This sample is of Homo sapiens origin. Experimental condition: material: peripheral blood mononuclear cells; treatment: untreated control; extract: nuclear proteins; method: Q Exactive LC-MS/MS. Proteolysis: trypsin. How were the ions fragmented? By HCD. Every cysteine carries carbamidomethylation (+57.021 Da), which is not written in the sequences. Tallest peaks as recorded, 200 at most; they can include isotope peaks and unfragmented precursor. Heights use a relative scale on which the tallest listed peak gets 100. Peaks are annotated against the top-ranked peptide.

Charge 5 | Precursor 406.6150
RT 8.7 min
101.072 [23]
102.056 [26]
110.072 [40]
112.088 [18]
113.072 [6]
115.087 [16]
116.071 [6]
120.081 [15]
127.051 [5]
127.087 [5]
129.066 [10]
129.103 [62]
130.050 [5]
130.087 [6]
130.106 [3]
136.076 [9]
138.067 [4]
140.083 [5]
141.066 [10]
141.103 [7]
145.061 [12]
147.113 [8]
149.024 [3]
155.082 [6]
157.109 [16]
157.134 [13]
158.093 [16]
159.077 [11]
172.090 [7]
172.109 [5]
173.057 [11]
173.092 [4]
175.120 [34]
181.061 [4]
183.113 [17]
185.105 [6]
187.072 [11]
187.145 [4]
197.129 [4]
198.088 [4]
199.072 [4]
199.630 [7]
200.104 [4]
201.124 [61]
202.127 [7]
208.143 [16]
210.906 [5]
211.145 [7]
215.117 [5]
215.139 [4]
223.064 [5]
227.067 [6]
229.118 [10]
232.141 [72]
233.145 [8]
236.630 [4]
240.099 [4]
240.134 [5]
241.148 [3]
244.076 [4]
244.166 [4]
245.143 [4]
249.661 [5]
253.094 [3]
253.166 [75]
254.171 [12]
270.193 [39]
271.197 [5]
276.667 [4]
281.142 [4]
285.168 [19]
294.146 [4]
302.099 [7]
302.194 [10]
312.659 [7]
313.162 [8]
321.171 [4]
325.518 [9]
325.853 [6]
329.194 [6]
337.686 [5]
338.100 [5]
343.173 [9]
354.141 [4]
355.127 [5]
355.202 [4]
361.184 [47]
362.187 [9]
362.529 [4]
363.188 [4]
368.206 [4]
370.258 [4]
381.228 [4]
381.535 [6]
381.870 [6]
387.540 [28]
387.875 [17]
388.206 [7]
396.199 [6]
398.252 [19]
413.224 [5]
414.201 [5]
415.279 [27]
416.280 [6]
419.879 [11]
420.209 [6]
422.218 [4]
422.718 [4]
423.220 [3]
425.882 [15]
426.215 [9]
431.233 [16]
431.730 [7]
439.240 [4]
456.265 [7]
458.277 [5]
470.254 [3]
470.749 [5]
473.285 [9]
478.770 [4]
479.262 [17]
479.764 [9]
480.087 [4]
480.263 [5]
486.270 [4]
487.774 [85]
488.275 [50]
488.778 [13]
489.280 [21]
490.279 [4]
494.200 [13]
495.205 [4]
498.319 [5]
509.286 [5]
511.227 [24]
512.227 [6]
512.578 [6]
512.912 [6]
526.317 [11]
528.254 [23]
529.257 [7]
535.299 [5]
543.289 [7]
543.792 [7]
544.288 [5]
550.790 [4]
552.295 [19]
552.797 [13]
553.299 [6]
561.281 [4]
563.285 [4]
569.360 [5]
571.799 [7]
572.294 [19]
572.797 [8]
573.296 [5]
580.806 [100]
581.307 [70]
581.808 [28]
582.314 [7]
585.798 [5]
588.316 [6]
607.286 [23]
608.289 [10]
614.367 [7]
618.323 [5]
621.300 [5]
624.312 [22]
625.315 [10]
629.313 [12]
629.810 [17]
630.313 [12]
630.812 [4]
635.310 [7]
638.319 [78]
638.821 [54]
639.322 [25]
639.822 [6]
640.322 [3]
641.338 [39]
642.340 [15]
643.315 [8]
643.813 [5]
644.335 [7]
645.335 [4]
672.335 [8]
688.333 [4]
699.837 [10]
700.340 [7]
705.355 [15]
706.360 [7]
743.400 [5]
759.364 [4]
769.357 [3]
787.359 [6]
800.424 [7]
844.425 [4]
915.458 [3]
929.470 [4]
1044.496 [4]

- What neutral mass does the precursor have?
  2028.039 Da. Working: subtract the proton mass 1.00728 from the m/z, then multiply by 5.

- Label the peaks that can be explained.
  175.12 -> y(1) +R, 232.14 -> y(2) +G, 361.18 -> y(3) +E, 245.14 -> y(4)++ +K, 618.32 -> y(5) +E, 705.36 -> y(6) +S, 431.23 -> y(7)++ +R, 487.77 -> y(8)++ +L, 325.52 -> y(8)+++, 552.30 -> y(9)++ +E, 580.81 -> y(10)++ +G, 387.54 -> y(10)+++, 638.32 -> y(11)++ +D, 425.88 -> y(11)+++, 270.19 -> b(2) +LR, 398.25 -> b(3) +Q, 199.63 -> b(3)++, 641.34 -> b(5) +QD, 321.17 -> b(5)++, 157.11 -> y(1)-H2O, 158.09 -> y(1)-NH3, 215.12 -> y(2)-NH3, 343.17 -> y(3)-H2O, 172.09 -> y(3)-H2O++, 236.63 -> y(4)-NH3++, 688.33 -> y(6)-NH3, 844.43 -> y(7)-NH3, 478.77 -> y(8)-H2O++, 479.26 -> y(8)-NH3++, 543.29 -> y(9)-H2O++, 571.80 -> y(10)-H2O++, 572.29 -> y(10)-NH3++, 629.31 -> y(11)-H2O++, 629.81 -> y(11)-NH3++, 253.17 -> b(2)-NH3, 127.09 -> b(2)-NH3++, 381.23 -> b(3)-NH3, 509.29 -> b(4)-NH3, 624.31 -> b(5)-NH3, 312.66 -> b(5)-NH3++, 370.26 -> a(3), 145.06 -> int(DG-CO), 159.08 -> int(GE-CO), 173.06 -> int(DG), 187.07 -> int(GE), 201.12 -> int(DL-CO), 229.12 -> int(DL), 285.17 -> int(RQ), 302.10 -> int(DGE), 413.22 -> int(RQQ), 486.27 -> int(ELRS), 528.25 -> int(RQQD), 101.07 -> Q immonium, 102.06 -> E immonium, 112.09 -> R-NH3 immonium, 202.13 -> int(DL-CO) isotope, 233.15 -> y(2) isotope, 254.17 -> b(2)-NH3 isotope, 271.20 -> b(2) isotope, 325.85 -> y(8)+++ isotope, 362.19 -> y(3) isotope, 363.19 -> y(3) 2nd isotope, 387.88 -> y(10)+++ isotope, 388.21 -> y(10)+++ 2nd isotope, 426.22 -> y(11)+++ isotope, 431.73 -> y(7)++ isotope, 479.76 -> y(8)-NH3++ isotope, 480.26 -> y(8)-NH3++ 2nd isotope, 488.28 -> y(8)++ isotope, 488.78 -> y(8)++ 2nd isotope, 529.26 -> int(RQQD) isotope, 543.79 -> y(9)-H2O++ isotope, 552.80 -> y(9)++ isotope, 553.30 -> y(9)++ 2nd isotope, 572.80 -> y(10)-NH3++ isotope, 573.30 -> y(10)-NH3++ 2nd isotope, 581.31 -> y(10)++ isotope, 581.81 -> y(10)++ 2nd isotope, 582.31 -> y(10)++ 3rd isotope, 625.32 -> b(5)-NH3 isotope, 630.31 -> y(11)-NH3++ isotope, 630.81 -> y(11)-NH3++ 2nd isotope, 638.82 -> y(11)++ isotope, 639.32 -> y(11)++ 2nd isotope, 639.82 -> y(11)++ 3rd isotope, 642.34 -> b(5) isotope, 706.36 -> y(6) isotope

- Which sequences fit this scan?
  LRQQDLDGELRSEKEGR
Conf.: near certain, 99%